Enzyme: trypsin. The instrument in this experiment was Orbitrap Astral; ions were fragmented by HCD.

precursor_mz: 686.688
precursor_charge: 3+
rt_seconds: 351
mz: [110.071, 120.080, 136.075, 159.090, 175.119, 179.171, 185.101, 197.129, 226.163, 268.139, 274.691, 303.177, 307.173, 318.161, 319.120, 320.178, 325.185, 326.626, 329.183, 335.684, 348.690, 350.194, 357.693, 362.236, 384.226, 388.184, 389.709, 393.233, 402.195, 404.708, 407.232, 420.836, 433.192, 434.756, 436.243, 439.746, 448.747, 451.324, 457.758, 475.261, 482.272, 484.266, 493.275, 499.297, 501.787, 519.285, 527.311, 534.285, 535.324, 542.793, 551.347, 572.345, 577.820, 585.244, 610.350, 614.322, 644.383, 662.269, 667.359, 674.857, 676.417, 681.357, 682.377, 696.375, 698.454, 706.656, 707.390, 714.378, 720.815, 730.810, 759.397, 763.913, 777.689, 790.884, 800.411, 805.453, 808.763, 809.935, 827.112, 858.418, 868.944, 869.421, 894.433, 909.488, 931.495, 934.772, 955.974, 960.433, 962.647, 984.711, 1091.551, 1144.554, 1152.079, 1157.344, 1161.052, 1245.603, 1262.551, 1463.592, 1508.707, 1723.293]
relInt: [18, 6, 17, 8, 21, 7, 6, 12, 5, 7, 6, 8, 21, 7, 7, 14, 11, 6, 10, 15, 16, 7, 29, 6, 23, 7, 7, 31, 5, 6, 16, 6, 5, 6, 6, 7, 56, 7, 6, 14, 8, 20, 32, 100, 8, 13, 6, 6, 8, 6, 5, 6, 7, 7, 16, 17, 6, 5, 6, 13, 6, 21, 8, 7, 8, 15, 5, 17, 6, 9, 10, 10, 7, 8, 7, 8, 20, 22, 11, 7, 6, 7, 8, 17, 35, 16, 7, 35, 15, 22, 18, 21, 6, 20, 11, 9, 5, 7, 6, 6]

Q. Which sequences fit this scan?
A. {"(+304.21)-GHTGGVTALC(+57.02)WDPVQR": "confident"}

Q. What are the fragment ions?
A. 110.071 is imm. H, 159.090 is imm. W, 175.119 is y1, 303.177 is y2, 320.178 is b4-18^2, 325.185 is int. PVQ, 329.183 is b4^2, 348.690 is b5-18^2, 357.693 is b5^2, 362.236 is b1, 407.232 is b6^2, 448.747 is b7-18^2, 457.758 is b7^2, 482.272 is y4-17, 484.266 is b8-18^2, 493.275 is b8^2, 499.297 is b2, 572.345 is a3, 614.322 is y5, 696.375 is b5-18, 714.378 is b5, 800.411 is y6, 960.433 is y7, 1144.554 is y9, 1245.603 is y10

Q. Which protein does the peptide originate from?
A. WD repeat and FYVE domain-containing protein 2 (WDFY2, Q96P53), residues 197 to 212.

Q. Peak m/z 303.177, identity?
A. For m/z 303.177, the assignment is y2: the last 2 residues (QR), charge 1+.

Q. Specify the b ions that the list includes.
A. b1, b2, b4, b5, b6, b7 and b8.

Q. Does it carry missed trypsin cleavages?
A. It has none.